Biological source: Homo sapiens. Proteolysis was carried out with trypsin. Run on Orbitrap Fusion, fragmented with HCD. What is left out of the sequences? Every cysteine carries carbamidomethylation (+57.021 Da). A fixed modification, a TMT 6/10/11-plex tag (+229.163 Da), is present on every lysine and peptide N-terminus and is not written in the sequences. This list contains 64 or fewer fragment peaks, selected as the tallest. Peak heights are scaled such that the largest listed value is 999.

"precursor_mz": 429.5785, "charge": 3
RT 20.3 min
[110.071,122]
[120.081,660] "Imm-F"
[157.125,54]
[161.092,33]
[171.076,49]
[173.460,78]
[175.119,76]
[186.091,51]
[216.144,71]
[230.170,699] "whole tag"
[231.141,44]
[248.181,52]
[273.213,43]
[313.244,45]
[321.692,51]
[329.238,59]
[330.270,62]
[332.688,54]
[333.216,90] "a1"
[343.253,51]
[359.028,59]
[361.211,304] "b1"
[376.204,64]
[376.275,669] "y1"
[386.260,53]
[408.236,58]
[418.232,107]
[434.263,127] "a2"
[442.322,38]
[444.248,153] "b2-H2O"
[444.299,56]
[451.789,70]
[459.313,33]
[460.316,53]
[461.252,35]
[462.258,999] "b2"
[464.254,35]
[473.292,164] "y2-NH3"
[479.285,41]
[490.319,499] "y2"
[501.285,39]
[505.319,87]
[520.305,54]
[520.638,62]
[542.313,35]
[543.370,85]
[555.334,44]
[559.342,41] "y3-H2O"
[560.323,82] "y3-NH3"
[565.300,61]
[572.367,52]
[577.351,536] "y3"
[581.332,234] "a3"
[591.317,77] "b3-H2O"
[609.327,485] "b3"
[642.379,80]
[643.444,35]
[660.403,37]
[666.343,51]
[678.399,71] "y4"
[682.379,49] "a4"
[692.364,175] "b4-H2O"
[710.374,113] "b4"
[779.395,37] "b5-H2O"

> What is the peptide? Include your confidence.
- MTFTSNK | 0.99

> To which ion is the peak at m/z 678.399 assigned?
Ion y4 is the peak at m/z 678.399: the last 4 residues (TSNK), charge 1+.

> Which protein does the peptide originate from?
Putative cytosolic acyl coenzyme A thioester hydrolase-like (ACOT7L, Q6ZUV0), residues 218 to 224 (not unique: other genes encoding it, 1).